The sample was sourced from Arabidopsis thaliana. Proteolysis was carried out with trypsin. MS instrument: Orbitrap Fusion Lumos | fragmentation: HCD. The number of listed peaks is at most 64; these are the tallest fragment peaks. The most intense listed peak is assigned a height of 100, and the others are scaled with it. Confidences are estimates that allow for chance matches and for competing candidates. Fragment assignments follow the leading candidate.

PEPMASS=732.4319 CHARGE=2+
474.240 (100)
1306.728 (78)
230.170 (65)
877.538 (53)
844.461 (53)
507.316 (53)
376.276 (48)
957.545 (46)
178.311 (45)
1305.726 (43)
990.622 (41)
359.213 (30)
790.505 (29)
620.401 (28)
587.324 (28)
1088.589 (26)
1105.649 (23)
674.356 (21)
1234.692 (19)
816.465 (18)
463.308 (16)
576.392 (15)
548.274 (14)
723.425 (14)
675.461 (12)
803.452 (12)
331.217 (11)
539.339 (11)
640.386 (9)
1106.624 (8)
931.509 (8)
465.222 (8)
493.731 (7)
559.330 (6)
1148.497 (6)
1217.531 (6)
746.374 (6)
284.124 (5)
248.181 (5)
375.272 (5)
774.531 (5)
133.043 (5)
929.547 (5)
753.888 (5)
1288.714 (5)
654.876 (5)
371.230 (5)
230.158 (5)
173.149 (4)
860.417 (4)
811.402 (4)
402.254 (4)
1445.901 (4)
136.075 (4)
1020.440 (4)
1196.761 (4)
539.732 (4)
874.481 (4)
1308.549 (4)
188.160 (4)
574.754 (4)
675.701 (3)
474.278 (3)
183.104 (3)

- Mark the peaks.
  y1 +K[TMT6plex] = 376.276; y2 +M = 507.316; y3 +I = 620.401; y5 +GL = 790.505; y6 +S = 877.538; y7 +I = 990.622; y8 +D = 1105.649; b1 +[TMT6plex]-E = 359.213; b2 +D = 474.240; b3 +I = 587.324; b4 +S = 674.356; b6 +GL = 844.461; b7 +I = 957.545; b8 +M = 1088.589; a1 = 331.217; a3 = 559.330; a6 = 816.465; a7 = 929.547; prec-H2O 2+ = 723.425; internal-ISGL = 371.230; intact tag = 230.170

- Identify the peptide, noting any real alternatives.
  [TMT6plex]-EDISGLIMK[TMT6plex] 99%